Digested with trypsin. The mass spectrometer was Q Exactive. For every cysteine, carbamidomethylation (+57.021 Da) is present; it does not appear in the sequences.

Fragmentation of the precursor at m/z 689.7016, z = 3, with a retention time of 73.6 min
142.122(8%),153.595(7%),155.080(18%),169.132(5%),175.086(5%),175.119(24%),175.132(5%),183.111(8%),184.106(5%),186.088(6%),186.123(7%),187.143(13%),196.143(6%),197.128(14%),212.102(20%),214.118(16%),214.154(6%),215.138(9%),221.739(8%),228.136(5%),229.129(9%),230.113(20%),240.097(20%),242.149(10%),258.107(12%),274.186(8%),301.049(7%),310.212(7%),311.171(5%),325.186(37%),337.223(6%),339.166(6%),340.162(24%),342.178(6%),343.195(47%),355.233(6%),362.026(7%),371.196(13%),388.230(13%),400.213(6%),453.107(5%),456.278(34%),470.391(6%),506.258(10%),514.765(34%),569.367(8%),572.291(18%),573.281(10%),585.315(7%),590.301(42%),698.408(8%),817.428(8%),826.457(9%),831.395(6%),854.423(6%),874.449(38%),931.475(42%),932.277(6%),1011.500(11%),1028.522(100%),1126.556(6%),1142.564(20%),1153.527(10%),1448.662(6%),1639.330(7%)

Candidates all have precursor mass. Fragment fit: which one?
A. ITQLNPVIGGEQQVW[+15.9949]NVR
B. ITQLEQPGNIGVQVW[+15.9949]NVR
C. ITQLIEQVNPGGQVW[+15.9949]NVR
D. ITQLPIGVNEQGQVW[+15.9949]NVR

Final answer: C, ITQLIEQVNPGGQVW[+15.9949]NVR. b and y ions matched in the spectrum: 8 for A, 9 for B, 16 for C and 9 for D.

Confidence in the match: high
Fragment assignments:
int PG: 155.080
y1+: 175.119
int NP-CO: 184.106
int GQ: 186.088
int VN-CO: 186.123
a2+: 187.143
b2-H2O+: 197.128
int NP: 212.102
int VN: 214.118
int QL-CO: 214.154
b2+: 215.138
int TQ: 230.113
int EQ-H2O: 240.097
int QL: 242.149
int EQ: 258.107
y2+: 274.186
int VNP: 311.171
b3-H2O+: 325.186
int PGGQ: 340.162
int QVN: 342.178
b3+: 343.195
int QLI: 355.233
y3+: 388.230
b4+: 456.278
y9++: 514.765
b5+: 569.367
y4-H2O+: 572.291
y4-NH3+: 573.281
y4+: 590.301
b6+: 698.408
y6+: 817.428
b7+: 826.457
y7+: 874.449
y8+: 931.475
y9-NH3+: 1011.500
y9+: 1028.522
y10+: 1142.564